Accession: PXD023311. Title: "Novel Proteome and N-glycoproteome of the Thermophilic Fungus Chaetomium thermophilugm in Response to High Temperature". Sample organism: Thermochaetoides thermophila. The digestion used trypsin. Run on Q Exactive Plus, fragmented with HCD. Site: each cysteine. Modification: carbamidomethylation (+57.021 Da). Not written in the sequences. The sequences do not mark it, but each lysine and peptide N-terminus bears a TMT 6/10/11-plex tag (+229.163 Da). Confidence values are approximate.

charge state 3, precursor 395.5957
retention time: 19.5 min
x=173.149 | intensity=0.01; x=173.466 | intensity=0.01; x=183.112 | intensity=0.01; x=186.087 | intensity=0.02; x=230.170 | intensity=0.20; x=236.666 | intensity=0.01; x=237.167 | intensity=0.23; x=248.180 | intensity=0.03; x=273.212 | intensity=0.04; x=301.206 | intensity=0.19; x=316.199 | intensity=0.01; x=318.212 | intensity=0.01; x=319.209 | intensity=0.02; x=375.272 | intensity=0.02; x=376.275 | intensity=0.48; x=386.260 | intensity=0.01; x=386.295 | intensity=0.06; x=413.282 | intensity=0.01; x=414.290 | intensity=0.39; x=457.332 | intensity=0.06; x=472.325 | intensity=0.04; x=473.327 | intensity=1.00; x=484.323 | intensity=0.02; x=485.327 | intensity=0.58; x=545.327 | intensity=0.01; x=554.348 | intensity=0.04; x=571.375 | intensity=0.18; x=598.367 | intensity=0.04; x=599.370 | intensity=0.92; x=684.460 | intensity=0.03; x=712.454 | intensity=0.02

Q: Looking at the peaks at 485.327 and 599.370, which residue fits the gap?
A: Taking the difference yields 114.043, in agreement with asparagine (N), residue mass 114.043.

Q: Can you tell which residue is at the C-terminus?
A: Lysine, written K.

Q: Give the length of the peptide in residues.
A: It has 7 residues.

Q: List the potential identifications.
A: ALANLPK (prob. 0.99)

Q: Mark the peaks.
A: {"376.275": "y1", "473.327": "y2", "237.167": "y2^2", "301.206": "b1", "414.290": "b2", "485.327": "b3", "599.370": "b4", "712.454": "b5", "273.212": "a1", "386.295": "a2", "457.332": "a3", "571.375": "a4", "684.460": "a5", "186.087": "internal-AN", "230.170": "cleaved tag"}

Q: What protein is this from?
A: Adenosine kinase (CTHT_0023100, G0S4P9, Chaetomium thermophilum), residues 244 to 250.

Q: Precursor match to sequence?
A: Calculated m/z: 395.5971; error: -3.5 ppm.

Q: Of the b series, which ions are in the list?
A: b1, b2, b3, b4 and b5.

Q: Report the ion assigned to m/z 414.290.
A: The peak at m/z 414.290 is b2: the first 2 residues (AL), charge 1+.